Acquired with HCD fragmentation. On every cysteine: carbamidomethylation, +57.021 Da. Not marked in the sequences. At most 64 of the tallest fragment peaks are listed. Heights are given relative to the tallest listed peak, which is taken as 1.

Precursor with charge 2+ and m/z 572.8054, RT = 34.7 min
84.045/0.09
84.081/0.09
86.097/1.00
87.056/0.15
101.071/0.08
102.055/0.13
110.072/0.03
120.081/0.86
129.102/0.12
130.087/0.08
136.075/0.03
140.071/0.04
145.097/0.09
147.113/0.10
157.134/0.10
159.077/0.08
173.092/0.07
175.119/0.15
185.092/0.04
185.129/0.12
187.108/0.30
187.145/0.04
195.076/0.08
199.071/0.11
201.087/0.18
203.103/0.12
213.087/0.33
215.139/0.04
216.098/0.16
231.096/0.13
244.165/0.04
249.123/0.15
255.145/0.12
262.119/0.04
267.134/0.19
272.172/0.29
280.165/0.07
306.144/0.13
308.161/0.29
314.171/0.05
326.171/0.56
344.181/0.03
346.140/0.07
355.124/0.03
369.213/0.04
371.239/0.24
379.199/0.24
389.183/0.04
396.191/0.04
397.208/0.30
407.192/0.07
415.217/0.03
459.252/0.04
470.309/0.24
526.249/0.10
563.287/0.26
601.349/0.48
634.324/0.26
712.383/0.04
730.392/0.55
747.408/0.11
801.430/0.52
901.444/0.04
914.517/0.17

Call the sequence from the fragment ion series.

Precursor neutral mass is 1143.596 Da (m/z 572.8054, charge state 2+).

We read the y series from the C-terminus, starting from water plus a proton (19.018):
y1 175.119: +156.101 = R
y2 272.172: +97.053 = P
y3 371.239: +99.067 = V
y4 470.309: +99.070 = V
y5 601.349: +131.040 = M
y6 730.392: +129.043 = E
y7 801.430: +71.038 = A
y8 914.517: +113.087 = L/I
Interval from the last y ion to the full peptide (MH+): 230.09 = tentatively E + T, order unknown

The b series goes from the N-terminus, and its starting value is a proton (1.007):
b2 231.096: +230.089 = tentatively E + T, order unknown
b3 344.181: +113.085 = L/I
b4 415.217: +71.036 = A

So far the sequence reads {230.089}LAEMVVPR, with masses in place of the unread parts. Any L could be I.

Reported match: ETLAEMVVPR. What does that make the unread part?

ET weighs 230.090, for the gap of 230.089.
Calculated mass 1143.596 Da; observed 1143.596 Da.

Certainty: 99%
Assigned peaks:
| m/z | ion |
|---|---|
| 175.119 | y1+ |
| 272.172 | y2+ |
| 371.239 | y3+ |
| 470.309 | y4+ |
| 601.349 | y5+ |
| 730.392 | y6+ |
| 801.430 | y7+ |
| 914.517 | y8+ |
| 231.096 | b2+ |
| 344.181 | b3+ |
| 415.217 | b4+ |
| 255.145 | y2-NH3+ |
| 712.383 | y6-H2O+ |
| 213.087 | b2-H2O+ |
| 326.171 | b3-H2O+ |
| 397.208 | b4-H2O+ |
| 526.249 | b5-H2O+ |
| 102.055 | a1+ |
| 203.103 | a2+ |
| 157.134 | internal LA-CO |
| 173.092 | internal AE-CO |
| 185.129 | internal LA |
| 187.145 | internal TL-CO |
| 201.087 | internal AE |
| 215.139 | internal TL |
| 314.171 | internal LAE |
| 84.045 | immonium E-H2O |
| 86.097 | immonium L/I |